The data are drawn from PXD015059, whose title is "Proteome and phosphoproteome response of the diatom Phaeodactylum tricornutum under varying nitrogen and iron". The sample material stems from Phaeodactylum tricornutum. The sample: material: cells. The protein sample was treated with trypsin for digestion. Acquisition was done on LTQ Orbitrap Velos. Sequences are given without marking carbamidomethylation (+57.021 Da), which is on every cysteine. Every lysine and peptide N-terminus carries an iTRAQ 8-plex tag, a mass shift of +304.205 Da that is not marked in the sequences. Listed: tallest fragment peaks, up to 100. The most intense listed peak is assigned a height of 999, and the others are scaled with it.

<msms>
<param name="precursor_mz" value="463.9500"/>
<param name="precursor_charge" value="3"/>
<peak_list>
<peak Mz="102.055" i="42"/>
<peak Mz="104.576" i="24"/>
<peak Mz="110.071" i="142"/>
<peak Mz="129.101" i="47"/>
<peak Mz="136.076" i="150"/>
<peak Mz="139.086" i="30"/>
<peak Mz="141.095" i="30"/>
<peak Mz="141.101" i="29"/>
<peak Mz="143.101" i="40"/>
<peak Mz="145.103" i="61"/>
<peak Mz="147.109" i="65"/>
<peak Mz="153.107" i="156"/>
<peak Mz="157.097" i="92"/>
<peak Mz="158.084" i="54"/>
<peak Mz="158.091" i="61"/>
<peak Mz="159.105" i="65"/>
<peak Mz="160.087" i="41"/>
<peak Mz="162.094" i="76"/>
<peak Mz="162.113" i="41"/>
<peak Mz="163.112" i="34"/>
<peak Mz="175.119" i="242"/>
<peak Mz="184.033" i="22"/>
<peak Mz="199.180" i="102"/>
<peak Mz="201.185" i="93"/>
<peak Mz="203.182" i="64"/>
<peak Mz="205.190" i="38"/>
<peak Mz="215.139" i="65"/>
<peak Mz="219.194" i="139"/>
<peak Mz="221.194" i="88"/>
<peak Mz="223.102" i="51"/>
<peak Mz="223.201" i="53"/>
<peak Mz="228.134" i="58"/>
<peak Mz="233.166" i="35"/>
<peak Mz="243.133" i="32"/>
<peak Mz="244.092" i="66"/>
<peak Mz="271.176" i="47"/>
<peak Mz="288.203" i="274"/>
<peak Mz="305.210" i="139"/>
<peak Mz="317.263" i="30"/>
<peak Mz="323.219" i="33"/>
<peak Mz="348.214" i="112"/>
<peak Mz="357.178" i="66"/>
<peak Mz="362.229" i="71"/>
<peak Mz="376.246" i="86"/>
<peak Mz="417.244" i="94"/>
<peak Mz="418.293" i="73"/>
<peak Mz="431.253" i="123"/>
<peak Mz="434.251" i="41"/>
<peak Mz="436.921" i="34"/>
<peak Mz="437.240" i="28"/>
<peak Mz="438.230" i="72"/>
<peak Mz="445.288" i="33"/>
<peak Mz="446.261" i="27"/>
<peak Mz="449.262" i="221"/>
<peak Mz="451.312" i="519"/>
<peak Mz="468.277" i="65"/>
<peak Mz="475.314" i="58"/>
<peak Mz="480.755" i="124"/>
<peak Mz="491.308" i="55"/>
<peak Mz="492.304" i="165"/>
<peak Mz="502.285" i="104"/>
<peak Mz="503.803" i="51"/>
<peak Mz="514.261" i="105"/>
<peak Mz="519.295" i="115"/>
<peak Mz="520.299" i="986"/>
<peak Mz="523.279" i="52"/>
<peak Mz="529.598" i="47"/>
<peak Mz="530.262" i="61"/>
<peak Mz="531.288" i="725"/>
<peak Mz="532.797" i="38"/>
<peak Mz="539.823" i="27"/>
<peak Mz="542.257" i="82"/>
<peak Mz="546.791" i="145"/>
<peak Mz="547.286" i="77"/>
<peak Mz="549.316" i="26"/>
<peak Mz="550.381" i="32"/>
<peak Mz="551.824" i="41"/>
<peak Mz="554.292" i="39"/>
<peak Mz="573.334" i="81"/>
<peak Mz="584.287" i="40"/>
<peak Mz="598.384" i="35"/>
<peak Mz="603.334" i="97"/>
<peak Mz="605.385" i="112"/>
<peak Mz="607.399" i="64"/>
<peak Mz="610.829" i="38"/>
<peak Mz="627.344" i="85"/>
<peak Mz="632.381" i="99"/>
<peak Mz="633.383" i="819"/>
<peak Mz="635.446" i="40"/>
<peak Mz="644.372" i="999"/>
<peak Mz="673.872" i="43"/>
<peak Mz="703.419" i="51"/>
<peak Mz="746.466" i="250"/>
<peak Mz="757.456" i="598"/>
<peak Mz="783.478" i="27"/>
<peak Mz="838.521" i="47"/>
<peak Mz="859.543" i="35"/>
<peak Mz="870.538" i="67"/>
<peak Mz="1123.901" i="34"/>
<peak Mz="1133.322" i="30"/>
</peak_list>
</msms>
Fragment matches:
| m/z | ion |
|---|---|
| 175.119 | y1 |
| 288.203 | y2 |
| 417.244 | y3 |
| 531.288 | y4 |
| 644.372 | y5 |
| 757.456 | y6 |
| 870.538 | y7 |
| 362.229 | b1 |
| 449.262 | b2 |
| 520.299 | b3 |
| 633.383 | b4 |
| 746.466 | b5 |
| 859.543 | b6 |
| 158.091 | y1-NH3 |
| 271.176 | y2-NH3 |
| 514.261 | y4-NH3 |
| 627.344 | y5-NH3 |
| 431.253 | b2-H2O |
| 502.285 | b3-H2O |
| 492.304 | a3 |
| 215.139 | int(EI-CO) |
| 228.134 | int(LN) |
| 243.133 | int(EI) |
| 244.092 | int(NE) |
| 357.178 | int(LNE) |
| 102.055 | imm. E |
| 305.210 | cleaved tag |
Best match: GSALLLNEIR
Match probability: 0.99
Runners-up: n/a
Calculated monoisotopic mass: 1388.8294 Da; Precursor mass error: -0.9 ppm; Share of listed intensity explained: 57%; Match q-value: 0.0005; Protein's organism: Phaeodactylum tricornutum; Measured neutral mass: 1388.828 Da